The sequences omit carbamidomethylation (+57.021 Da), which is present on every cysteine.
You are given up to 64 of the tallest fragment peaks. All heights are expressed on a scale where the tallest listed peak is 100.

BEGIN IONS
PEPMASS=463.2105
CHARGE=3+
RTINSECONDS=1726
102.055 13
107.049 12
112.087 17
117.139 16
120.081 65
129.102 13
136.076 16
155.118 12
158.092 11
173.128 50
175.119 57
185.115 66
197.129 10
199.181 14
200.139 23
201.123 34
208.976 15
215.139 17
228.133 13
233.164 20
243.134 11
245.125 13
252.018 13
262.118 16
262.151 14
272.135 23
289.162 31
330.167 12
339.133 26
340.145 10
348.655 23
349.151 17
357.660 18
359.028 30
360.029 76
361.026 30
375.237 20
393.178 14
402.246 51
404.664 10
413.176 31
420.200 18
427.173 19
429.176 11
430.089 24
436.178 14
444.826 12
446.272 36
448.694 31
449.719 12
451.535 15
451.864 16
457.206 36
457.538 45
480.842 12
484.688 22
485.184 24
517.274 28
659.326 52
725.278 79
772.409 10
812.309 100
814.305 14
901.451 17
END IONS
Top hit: ELQFSVEDINR with a calcium ion in place of two protons (+37.947 Da) (unlocalised)
Confidence: highly likely, 90%
Observed mass: 1386.610 Da
Fragment assignments:
175.119: y1
289.162: y2
402.246: y3
517.274: y4
243.134: b2
158.092: y1-NH3
272.135: y2-NH3
427.173: y7-NH3++
102.055: a1
215.139: a2
457.206: prec-H2O+++
457.538: prec-NH3+++
112.087: immonium R-NH3
120.081: immonium F

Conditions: Proteins were digested with trypsin. The instrument was Q Exactive HF, and the fragmentation method was HCD.